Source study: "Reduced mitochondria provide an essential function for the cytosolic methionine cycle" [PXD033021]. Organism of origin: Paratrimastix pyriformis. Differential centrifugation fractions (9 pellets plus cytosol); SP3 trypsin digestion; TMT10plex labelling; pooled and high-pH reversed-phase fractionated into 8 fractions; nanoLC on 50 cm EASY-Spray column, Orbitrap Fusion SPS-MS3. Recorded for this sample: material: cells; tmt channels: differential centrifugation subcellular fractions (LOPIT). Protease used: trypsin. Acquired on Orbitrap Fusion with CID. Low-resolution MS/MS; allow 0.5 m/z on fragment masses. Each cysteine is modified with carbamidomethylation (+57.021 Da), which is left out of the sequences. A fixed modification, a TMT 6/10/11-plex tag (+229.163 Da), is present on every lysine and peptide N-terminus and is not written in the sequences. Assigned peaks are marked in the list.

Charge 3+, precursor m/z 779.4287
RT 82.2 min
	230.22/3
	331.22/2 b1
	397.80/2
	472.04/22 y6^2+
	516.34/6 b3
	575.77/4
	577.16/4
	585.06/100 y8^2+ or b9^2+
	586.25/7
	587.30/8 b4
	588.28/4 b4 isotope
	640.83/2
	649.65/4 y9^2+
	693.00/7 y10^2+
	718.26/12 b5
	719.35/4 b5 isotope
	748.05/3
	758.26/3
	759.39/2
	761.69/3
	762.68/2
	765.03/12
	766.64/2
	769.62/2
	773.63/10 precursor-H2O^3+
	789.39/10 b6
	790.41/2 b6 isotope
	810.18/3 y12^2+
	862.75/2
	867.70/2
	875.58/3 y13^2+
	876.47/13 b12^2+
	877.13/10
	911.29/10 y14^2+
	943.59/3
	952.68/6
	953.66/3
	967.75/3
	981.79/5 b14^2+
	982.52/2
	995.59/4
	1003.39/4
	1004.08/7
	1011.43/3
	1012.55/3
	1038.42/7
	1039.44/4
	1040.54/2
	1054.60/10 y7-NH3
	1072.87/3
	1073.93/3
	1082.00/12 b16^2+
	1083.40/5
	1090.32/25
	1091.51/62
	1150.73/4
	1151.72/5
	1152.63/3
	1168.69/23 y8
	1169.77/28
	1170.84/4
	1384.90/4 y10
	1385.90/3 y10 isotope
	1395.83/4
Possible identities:
  TGQAMAYSEPEKPIISR [near certain, 99%]
Modified residues: only the fixed ones
Molecular formula: C97[13C]8H172N24[15N]2O31S
Mass error: +1.3 ppm
Matched intensity: 51%
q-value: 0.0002
Protein match: leucine--tRNA ligase (PAPYR_1880, A0ABQ8URH5)
Location: 535-551
Organism: Paratrimastix pyriformis
Neutral mass: 2335.264 Da